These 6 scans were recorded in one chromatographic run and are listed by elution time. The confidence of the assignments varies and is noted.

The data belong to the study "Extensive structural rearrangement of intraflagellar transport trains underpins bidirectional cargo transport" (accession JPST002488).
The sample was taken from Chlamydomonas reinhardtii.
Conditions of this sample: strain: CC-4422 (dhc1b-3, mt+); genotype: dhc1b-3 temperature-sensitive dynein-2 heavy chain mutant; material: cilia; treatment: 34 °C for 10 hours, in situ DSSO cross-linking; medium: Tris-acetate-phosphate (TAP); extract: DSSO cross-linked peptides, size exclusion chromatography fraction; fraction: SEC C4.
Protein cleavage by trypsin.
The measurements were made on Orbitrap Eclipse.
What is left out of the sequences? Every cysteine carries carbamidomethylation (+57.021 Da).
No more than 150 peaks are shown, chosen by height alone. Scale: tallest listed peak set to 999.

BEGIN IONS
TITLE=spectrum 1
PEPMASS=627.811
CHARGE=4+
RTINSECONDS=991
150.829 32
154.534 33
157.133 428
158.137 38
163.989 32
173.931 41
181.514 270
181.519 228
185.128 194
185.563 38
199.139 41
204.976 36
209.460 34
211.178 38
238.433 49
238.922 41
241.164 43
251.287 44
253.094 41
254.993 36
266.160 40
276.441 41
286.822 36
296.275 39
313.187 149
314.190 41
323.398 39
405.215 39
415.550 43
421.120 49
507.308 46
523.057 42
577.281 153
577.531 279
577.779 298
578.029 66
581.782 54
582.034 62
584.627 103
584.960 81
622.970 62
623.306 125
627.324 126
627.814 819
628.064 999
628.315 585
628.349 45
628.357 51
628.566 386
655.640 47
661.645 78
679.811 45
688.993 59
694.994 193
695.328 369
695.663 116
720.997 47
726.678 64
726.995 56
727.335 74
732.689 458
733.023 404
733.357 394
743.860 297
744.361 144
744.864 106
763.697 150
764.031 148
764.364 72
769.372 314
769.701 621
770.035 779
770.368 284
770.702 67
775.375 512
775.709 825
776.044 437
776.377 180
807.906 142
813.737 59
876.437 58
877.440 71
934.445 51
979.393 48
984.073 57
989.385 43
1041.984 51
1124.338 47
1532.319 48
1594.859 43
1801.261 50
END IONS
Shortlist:
1. AIQLTDDHKPEREDEAERVEK - 85%
Calculated mass: 2507.2252 Da
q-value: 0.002
Order not shown by the fragments: A1-I2, T5-D6, E11-K21
Fragment annotation: {"628.064": "precursor++++ isotope", "775.709": "y19+++ isotope", "627.814": "precursor++++", "628.315": "precursor++++ 2nd isotope", "775.375": "y19+++", "732.689": "y18+++", "776.044": "y19+++ 2nd isotope", "157.133": "a2", "733.023": "y18+++ isotope", "733.357": "y18+++ 2nd isotope", "628.566": "precursor++++ 3rd isotope", "695.328": "y11++", "743.860": "y12++", "185.128": "b2", "694.994": "y17+++", "776.377": "y19+++ 3rd isotope", "313.187": "b3", "744.361": "y12++ isotope", "807.906": "y13++", "623.306": "precursor-H2O++++", "744.864": "y12++ 2nd isotope", "584.627": "y14+++", "584.960": "y14+++ isotope", "622.970": "y15+++", "582.034": "y19++++ isotope", "876.437": "y14++", "581.782": "y19++++", "1041.984": "y17++", "314.190": "b3 isotope", "158.137": "a2 isotope"}

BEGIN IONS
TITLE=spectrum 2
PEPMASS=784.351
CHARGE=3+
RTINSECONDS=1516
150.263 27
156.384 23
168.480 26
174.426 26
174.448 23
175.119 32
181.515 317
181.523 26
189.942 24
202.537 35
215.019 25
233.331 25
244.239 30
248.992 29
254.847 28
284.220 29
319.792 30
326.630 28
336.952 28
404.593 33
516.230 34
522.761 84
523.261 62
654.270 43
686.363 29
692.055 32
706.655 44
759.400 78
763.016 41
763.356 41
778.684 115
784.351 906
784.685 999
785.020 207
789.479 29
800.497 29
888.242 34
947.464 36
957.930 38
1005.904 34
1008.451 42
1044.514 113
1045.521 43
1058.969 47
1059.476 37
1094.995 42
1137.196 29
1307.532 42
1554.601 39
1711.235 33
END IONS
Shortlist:
1. YATTHREGDM(+15.99)EPGMQEVLDR - 90%
Calculated mass: 2350.0318 Da
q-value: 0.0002
Order not shown by the fragments: Y1-A2, H5-D9, M10-E11, G13-M14, Q15-D19
Fragment annotation: {"784.685": "precursor+++ isotope", "784.351": "precursor+++", "785.020": "precursor+++ 2nd isotope", "1044.514": "y9", "522.761": "y9++", "759.400": "y6", "523.261": "y9++ isotope", "1058.969": "y18++", "654.270": "b11++", "1045.521": "y9 isotope", "1008.451": "y17++", "1307.532": "b11", "763.356": "precursor-CH4SO+++ isotope", "763.016": "precursor-CH4SO+++", "957.930": "y16++", "1059.476": "y18++ isotope", "947.464": "y8", "516.230": "b9++", "175.119": "y1"}

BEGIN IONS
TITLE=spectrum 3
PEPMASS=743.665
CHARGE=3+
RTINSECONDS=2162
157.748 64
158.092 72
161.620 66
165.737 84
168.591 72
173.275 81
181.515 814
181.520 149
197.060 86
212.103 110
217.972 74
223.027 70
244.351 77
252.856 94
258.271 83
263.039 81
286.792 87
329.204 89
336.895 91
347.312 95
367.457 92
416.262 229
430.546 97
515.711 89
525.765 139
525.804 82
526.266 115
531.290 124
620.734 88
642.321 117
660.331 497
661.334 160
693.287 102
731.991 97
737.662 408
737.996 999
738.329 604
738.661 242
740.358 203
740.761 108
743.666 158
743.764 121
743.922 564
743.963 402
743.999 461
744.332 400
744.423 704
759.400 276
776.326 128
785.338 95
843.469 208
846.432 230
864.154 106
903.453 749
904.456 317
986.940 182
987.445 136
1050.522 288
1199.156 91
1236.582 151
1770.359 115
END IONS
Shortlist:
1. QEAM(+15.99)EKEMGEFGSVEDIQR - 50%
2. QEAMEKEM(+15.99)GEFGSVEDIQR - 40%
Fragment annotation for the first candidate: {"737.996": "precursor-NH3+++", "903.453": "y8", "738.329": "precursor-NH3+++ isotope", "660.331": "y5", "737.662": "precursor-H2O+++", "904.456": "y8 isotope", "1050.522": "y9", "759.400": "y6", "738.661": "precursor-NH3+++ 2nd isotope", "846.432": "y7", "416.262": "y3", "661.334": "y5 isotope", "743.666": "precursor+++", "1236.582": "y11", "525.765": "y9++", "776.326": "b14-H2O++", "531.290": "y4", "642.321": "y5-H2O", "526.266": "y9++ isotope", "785.338": "b14++", "158.092": "y1-NH3"}

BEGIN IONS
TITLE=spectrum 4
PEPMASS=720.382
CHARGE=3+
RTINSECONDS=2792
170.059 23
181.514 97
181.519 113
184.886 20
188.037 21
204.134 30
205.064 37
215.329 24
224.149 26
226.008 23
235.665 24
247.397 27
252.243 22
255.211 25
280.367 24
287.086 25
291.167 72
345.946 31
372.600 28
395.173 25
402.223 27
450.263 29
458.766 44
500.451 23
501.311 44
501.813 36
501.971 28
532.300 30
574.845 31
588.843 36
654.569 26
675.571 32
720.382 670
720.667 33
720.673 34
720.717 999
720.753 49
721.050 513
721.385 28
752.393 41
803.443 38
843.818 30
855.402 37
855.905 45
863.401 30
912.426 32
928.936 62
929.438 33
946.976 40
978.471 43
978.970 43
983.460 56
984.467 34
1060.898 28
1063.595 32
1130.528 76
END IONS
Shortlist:
1. IFREEKLIFACAQYVSGK - 90%
Calculated mass: 2158.1245 Da
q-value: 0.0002
Order not shown by the fragments: I1-K6, A12-V15, G17-K18
Fragment annotation: {"720.717": "precursor+++ isotope", "720.382": "precursor+++", "721.050": "precursor+++ 2nd isotope", "1130.528": "y10", "291.167": "y3", "983.460": "y9", "458.766": "b7++", "752.393": "y7", "803.443": "b6", "588.843": "b9++", "984.467": "y9 isotope", "912.426": "y8", "204.134": "y2", "721.385": "precursor+++ 3rd isotope", "402.223": "b6++"}

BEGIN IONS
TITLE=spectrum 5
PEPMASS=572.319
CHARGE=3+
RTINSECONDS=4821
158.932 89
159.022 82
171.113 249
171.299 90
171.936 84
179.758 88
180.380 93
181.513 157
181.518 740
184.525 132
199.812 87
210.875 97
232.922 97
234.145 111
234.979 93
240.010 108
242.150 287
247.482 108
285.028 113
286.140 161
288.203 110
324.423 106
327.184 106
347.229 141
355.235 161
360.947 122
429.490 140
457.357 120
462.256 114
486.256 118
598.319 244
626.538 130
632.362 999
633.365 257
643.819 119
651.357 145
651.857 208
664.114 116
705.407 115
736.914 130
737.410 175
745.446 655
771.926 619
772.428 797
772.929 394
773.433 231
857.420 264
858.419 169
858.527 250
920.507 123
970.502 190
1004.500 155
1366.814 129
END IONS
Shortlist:
1. LQLQDMQLLGLDLSK - 99%
Calculated mass: 1713.9335 Da
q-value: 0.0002
Order not shown by the fragments: L1-Q2, Q4-D5, M6-Q7, G10-L11, S14-K15
Fragment annotation: {"632.362": "y6", "745.446": "y7", "242.150": "b2", "857.420": "b7", "633.365": "y6 isotope", "858.527": "y8", "598.319": "b5", "970.502": "b8", "737.410": "y13++", "858.419": "b7 isotope", "355.235": "b3", "286.140": "internal GLD", "347.229": "y3", "462.256": "y4", "234.145": "y2"}

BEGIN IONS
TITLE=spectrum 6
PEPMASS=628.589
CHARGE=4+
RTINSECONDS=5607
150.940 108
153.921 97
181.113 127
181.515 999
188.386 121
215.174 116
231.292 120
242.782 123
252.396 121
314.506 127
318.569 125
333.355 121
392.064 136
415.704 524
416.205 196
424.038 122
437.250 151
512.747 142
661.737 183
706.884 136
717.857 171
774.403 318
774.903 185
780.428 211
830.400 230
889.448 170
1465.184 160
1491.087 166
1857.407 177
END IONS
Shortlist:
1. FYIGSIVLALEYLHNNNIVYR - 60%
Fragment annotation: {"774.403": "y12++", "780.428": "b7", "774.903": "y12++ isotope", "717.857": "y11++", "437.250": "y3"}